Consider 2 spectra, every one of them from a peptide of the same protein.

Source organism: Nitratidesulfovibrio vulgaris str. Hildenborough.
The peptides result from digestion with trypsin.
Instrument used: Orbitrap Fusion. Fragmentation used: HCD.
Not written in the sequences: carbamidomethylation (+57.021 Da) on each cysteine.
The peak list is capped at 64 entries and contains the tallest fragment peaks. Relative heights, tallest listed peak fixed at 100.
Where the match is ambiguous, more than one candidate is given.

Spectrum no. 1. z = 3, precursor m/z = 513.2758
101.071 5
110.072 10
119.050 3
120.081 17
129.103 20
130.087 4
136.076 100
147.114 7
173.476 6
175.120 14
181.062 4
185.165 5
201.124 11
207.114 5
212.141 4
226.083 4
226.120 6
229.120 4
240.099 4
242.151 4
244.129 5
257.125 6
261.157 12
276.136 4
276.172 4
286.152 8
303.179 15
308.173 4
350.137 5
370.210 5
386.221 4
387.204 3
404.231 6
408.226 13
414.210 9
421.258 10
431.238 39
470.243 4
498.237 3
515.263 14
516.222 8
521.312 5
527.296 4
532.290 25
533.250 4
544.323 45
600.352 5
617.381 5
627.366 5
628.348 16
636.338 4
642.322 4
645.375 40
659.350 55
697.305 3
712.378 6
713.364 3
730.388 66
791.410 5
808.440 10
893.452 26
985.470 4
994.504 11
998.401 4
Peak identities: imm Q 101.07, imm F 120.08, imm Y 136.08, y1 175.12, DL-CO internal 201.12, DL internal 229.12, QL internal 242.15, QQ internal 257.13, FQ internal 276.14, b2 276.17, y2-NH3 286.15, y2 303.18, YAD internal 350.14, QQL internal 370.21, b3-H2O 386.22, b3-NH3 387.20, b3 404.23, y3-NH3 414.21, y3 431.24, b4-NH3 515.26, y4-NH3 527.30, b4 532.29, y4 544.32, a5 617.38, b5-H2O 627.37, b5-NH3 628.35, y5-NH3 642.32, b5 645.38, y5 659.35, y6-H2O 712.38, y6-NH3 713.36, y6 730.39, b6-NH3 791.41, b6 808.44, y7 893.45, b8 994.50
Best match: KFQQLYADLQQR
Certainty: 99%
Alternatives: none in contention

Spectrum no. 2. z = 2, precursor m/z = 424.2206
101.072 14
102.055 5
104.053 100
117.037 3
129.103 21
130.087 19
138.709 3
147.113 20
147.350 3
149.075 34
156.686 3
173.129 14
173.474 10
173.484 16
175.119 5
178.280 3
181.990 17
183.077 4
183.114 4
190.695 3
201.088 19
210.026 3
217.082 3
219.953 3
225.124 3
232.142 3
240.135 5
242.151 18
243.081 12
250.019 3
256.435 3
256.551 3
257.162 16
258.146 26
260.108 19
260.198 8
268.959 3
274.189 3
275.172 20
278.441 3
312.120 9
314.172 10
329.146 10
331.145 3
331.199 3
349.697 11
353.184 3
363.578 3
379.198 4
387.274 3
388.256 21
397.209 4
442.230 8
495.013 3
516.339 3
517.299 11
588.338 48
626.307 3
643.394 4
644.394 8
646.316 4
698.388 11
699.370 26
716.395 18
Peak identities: imm Q 101.07, imm E 102.06, imm M 104.05, y1-H2O 129.10, y1-NH3 130.09, y1 147.11, AE-H2O internal 183.08, AE internal 201.09, LQ internal 242.15, b2-NH3 243.08, y2-H2O 257.16, y2-NH3 258.15, b2 260.11, y2 275.17, AEL internal 314.17, QAE internal 329.15, b3 331.15, y6-H2O++ 349.70, y3 388.26, QAEL internal 442.23, y4 517.30, y5 588.34, y6-H2O 698.39, y6-NH3 699.37, y6 716.40
Best match: MQAELQK
Certainty: 99%
Alternatives: none in contention

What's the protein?
Lipoprotein, putative (DVU_1537, Q72BU7).

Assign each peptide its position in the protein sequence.
MQAELQK (65-71), KFQQLYADLQQR (80-91).

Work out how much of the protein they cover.
19/188 residues (10%).